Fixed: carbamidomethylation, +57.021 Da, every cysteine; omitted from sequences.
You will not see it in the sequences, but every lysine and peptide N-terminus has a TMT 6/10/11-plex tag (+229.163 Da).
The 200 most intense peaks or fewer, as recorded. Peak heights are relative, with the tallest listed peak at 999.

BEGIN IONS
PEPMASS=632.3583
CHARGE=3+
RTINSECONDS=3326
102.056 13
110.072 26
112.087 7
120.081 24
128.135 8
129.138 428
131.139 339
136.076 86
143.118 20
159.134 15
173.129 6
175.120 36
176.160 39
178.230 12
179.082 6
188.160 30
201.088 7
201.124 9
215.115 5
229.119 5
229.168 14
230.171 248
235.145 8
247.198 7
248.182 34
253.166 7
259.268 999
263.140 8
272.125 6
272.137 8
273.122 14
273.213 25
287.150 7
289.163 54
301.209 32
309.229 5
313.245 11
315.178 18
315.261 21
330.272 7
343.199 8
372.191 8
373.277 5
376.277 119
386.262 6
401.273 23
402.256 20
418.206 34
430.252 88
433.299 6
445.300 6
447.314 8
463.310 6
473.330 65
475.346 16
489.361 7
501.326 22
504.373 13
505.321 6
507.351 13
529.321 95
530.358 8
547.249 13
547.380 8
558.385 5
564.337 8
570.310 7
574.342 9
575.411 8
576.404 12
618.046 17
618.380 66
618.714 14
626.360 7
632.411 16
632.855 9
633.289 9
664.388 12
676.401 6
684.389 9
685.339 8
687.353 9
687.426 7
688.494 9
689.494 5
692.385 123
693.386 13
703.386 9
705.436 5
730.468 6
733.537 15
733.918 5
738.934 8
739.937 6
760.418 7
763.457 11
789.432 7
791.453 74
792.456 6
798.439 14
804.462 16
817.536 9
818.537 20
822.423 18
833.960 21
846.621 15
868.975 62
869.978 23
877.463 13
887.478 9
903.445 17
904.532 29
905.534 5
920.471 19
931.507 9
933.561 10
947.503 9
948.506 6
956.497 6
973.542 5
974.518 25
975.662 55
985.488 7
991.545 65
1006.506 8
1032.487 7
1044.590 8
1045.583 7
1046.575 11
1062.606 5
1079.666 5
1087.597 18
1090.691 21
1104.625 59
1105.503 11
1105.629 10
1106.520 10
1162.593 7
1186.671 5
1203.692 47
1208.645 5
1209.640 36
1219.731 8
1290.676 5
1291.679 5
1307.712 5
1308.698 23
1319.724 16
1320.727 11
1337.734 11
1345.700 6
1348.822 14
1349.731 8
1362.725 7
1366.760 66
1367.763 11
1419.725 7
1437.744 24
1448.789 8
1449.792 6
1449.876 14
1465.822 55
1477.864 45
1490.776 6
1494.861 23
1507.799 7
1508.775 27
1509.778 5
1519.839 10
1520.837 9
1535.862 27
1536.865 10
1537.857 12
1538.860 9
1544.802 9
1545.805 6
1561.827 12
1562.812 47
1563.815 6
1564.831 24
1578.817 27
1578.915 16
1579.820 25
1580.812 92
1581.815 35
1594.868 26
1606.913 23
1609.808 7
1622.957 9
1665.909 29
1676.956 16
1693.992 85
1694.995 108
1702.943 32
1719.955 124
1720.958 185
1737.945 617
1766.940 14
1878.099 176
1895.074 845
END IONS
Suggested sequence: AEVYVLSKEEGGR (99%)
Molecular formula: C78[13C]8H141N19[15N]2O26
Calculated mass: 1894.0566 Da
Precursor mass error: -1.8 ppm
Explained intensity: 45%
From protein: Elongation factor Tu (tuf, P33166)
Residues: 309-321
Measured neutral mass: 1894.053 Da
Residues the ladder does not order: S7-K8
Fragment matches:
102.056  immonium E
112.087  immonium R-NH3
128.135  reporter ion
129.138  reporter ion
131.139  reporter ion
136.076  immonium Y
175.120  y1
215.115  y2-NH3
230.171  whole tag
272.137  y3-NH3
273.213  a1
289.163  y3
301.209  b1
402.256  a2
418.206  y4
430.252  b2
501.326  a3
529.321  b3
547.249  y5
558.385  int LSK
574.342  int SKE
626.360  precursor-H2O³⁺
664.388  a4
687.426  int LSKE
692.385  b4
693.386  b4 iso1
703.386  int SKEE
763.457  a5
789.432  y12-NH3²⁺
791.453  b5
792.456  b5 iso1
887.478  y6-NH3
904.532  b6
905.534  b6 iso1
974.518  y7-NH3
991.545  y7
1087.597  y8-NH3
1104.625  y8
1105.629  y8 iso1
1186.671  y9-NH3
1203.692  y9
1348.822  b8
1349.731  y10-NH3
1366.760  y10
1367.763  y10 iso1
1448.789  y11-NH3
1449.792  y11-NH3 iso1
1449.876  a9
1465.822  y11
1477.864  b9
1578.915  a10
1594.868  y12
1606.913  b10
1702.943  b12-H2O
1720.958  b12
1895.074  precursor

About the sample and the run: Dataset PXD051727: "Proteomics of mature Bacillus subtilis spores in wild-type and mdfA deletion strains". Sample source (organism): Bacillus subtilis PY79. Sample conditions: strain: PY79; material: mature spores; extract: high pH reversed-phase peptide fraction; fraction: 3. Cleaved with trypsin. Mass spectrometer: Orbitrap Fusion.